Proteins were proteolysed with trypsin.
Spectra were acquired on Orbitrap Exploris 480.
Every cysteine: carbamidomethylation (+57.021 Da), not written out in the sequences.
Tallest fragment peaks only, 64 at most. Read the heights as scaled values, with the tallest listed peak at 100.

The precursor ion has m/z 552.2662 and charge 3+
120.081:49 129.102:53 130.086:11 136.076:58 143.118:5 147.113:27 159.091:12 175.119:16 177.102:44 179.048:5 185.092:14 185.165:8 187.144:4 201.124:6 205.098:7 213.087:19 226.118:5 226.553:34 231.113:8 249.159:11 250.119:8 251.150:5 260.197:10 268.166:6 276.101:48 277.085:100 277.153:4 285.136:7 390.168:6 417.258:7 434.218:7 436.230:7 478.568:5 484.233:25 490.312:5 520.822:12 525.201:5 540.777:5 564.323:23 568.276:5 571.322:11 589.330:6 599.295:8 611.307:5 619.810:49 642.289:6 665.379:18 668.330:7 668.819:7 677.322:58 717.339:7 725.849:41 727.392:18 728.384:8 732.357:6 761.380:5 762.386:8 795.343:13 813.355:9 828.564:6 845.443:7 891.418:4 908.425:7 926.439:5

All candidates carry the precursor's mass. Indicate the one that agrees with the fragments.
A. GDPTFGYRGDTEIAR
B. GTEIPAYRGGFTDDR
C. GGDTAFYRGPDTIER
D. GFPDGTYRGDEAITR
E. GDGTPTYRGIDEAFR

Final answer: D, GFPDGTYRGDEAITR.

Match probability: 99%
Fragment matches:
120.08 → F immonium
136.08 → Y immonium
175.12 → y1
177.10 → a2
205.10 → b2
484.23 → y13 3+
540.78 → y9 2+
571.32 → y5-H2O
589.33 → y5
619.81 → y11 2+
677.32 → y12 2+
717.34 → y13-NH3 2+
725.85 → y13 2+
761.38 → y7